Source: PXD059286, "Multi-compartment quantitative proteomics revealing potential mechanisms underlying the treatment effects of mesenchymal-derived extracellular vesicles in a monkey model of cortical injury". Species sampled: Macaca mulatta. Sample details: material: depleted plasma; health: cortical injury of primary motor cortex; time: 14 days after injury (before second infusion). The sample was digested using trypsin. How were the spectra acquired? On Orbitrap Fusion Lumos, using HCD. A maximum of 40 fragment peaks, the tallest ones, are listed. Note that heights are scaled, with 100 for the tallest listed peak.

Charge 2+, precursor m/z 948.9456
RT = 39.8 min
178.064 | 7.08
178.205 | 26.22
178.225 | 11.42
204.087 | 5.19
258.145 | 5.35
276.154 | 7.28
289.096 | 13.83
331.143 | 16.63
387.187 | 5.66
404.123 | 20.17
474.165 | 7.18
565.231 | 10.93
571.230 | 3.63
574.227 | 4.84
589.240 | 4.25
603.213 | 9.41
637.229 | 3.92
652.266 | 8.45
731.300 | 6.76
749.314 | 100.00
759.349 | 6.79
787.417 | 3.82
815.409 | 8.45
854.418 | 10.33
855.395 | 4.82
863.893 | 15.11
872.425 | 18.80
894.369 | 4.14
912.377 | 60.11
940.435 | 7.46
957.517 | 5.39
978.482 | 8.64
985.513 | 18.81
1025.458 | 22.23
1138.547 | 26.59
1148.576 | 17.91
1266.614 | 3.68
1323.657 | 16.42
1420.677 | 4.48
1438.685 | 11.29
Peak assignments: y2 +EK 276.154, y4 +C[+57.0215]E 565.231, y5 +S 652.266, y6 +P 749.314, y7 +Y 912.377, y8 +I 1025.458, y9 +L 1138.547, y11 +GK 1323.657, y12 +D 1438.685, y14 2+ +C[+57.0215]Q 863.893, b3 +AVC[+57.0215] 331.143, b5 +QD 574.227, b7 +GK 759.349, b8 +L 872.425, b9 +I 985.513, b10 +Y 1148.576, y2-H2O 258.145, y3-H2O 387.187, y6-H2O 731.300, y7-H2O 894.369, y12-H2O 1420.677, b8-H2O 854.418, b8-NH3 855.395, a9 957.517, prec-NH3 2+ 940.435, internal C[+57.0215]Q 289.096, internal C[+57.0215]QD 404.123, internal PSC[+57.0215]E 474.165
Putative peptide: AVC[+57.0215]QDGKLIYPSC[+57.0215]EEK [0.99]
Modifications: carbamidomethylation on C3 and carbamidomethylation on C13; Chemical formula: C80H129N21O28S2; Precursor error: +0.5 ppm; Share of listed intensity explained: 83%; Cleavages seen: 11 of 15; Neutral mass: 1895.877 Da; Order not shown by the fragments: A1-V2, G6-K7, C13-E14, E15-K16